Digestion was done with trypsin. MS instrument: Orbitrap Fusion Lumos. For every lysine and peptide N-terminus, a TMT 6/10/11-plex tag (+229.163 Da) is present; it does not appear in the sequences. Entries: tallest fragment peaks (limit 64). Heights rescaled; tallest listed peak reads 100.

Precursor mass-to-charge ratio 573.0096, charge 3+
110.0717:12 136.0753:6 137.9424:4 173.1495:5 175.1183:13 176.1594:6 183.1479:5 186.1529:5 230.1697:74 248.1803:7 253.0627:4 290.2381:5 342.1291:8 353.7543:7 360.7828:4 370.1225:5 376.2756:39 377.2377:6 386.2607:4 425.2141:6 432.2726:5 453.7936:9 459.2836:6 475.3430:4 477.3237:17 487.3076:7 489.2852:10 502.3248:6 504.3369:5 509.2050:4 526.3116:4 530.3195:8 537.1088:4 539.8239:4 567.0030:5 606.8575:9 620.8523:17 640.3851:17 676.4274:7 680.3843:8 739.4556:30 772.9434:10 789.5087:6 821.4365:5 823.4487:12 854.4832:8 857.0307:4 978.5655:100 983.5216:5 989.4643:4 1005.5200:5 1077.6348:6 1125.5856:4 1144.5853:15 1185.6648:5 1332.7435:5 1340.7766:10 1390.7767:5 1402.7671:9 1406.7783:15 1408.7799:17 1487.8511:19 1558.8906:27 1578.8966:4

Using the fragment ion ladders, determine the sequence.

Precursor: m/z 573.0096; charge: 3+; neutral mass: 1716.007 Da.

Reading from the C-terminal end, the y series starts at water plus a proton (19.018):
y1 376.2756: +357.2578 = K(+229.16)
y2 477.3237: +101.0481 = T
y3 640.3851: +163.0614 = Y
y4 739.4556: +99.0705 = V
y5 854.4832: +115.0276 = D
y6 983.5216: +129.0384 = E
y7 1340.7766: +357.2550 = K(+229.16)
From the final y ion to the full peptide (MH+): 376.24 = F with the terminal +229.16

b ladder, read from the N-terminal end, beginning with a proton (1.007):
b1 377.2377: +376.2304 = F with the terminal +229.16
b(n) 978.5655: +601.3278 = a gap (residues unknown)
b(n) 1077.6348: +99.0693 = V
Gap from the last b ion to MH+ - H2O: 621.37 = a gap (residues unknown)

Result: FKEDVYTK, 1716.007 Da (calculated).

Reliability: confident
Ion assignments: 136.08 imm. Y, 230.17 cleaved tag, 376.28 y1, 377.24 b1, 432.27 b3^2, 477.32 y2, 530.32 b5-18^2, 567.00 precursor-18^3, 620.85 b6^2, 640.39 y3, 739.46 y4, 854.48 y5, 978.57 b4, 983.52 y6, 1077.63 b5, 1340.78 y7